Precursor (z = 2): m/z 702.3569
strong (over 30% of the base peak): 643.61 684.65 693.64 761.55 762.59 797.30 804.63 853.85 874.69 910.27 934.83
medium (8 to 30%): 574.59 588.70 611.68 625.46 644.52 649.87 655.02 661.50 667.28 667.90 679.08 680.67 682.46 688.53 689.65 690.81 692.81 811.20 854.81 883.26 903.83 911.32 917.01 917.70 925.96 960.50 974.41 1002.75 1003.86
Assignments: 761.55 y(7); 874.69 y(8); 588.70 y(11)(2+); 643.61 b(6); 625.46 b(6)-H2O; 682.46 b(7)-H2O; 693.64 parent-H2O(2+); 644.52 b(6) M+1; 762.59 y(7) M+1
Putative peptide: DIATEIGPFDPTK, 0.99
Elemental formula: C63H98N14O22
Theoretical neutral mass: 1402.6980 Da
Intensity explained: 32%
Organism: Selaginella moellendorffii
Neutral mass: 1402.699 Da
Residues whose order the peaks leave open: D1-I2, A3-E5, G7-K13

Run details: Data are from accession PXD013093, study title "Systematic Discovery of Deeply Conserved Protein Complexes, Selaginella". Organism: Selaginella moellendorffii. Conditions of this sample: run type: fraction series; material: green tissue; extract: native protein extract, size exclusion chromatography; fraction: SEC fraction 04. Protease: trypsin. Data acquired on Orbitrap Fusion Lumos. MS2 resolution: low (0.5 m/z tolerance).